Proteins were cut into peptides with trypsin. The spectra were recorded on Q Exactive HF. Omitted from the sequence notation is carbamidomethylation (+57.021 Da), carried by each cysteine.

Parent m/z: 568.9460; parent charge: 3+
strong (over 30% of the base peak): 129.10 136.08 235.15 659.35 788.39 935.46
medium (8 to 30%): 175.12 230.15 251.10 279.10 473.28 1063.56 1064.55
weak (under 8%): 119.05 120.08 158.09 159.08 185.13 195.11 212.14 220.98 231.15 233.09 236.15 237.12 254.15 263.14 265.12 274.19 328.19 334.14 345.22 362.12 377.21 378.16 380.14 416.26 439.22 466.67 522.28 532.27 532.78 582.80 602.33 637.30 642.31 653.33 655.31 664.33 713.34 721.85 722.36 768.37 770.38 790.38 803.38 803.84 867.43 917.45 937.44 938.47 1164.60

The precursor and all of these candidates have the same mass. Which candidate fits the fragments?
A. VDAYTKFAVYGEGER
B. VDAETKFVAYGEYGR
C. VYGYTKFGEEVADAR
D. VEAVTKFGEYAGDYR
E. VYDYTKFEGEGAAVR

Option E. In terms of matched b and y ions, the counts are 2 for A, 2 for B, 5 for C, 2 for D and 20 for E.

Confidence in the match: 99%
Assignments: 120.08: imm. F; 136.08: imm. Y; 158.09: y(1)-NH3; 175.12: y(1); 212.14: internal-TK-H2O; 230.15: internal-TK; 235.15: a(2); 237.12: internal-YT-CO; 251.10: internal-YD-CO; 263.14: b(2); 265.12: internal-YT; 274.19: y(2); 279.10: internal-YD; 328.19: y(3)-NH3; 334.14: internal-FEG; 345.22: y(3); 378.16: b(3); 380.14: internal-DYT; 416.26: y(4); 473.28: y(5); 532.27: y(10)^2; 582.80: y(11)^2; 602.33: y(6); 659.35: y(7); 664.33: y(12)^2; 713.34: y(13)-NH3^2; 721.85: y(13)^2; 770.38: b(6); 788.39: y(8); 803.38: y(14)^2; 917.45: b(7); 935.46: y(9); 1063.56: y(10); 1164.60: y(11)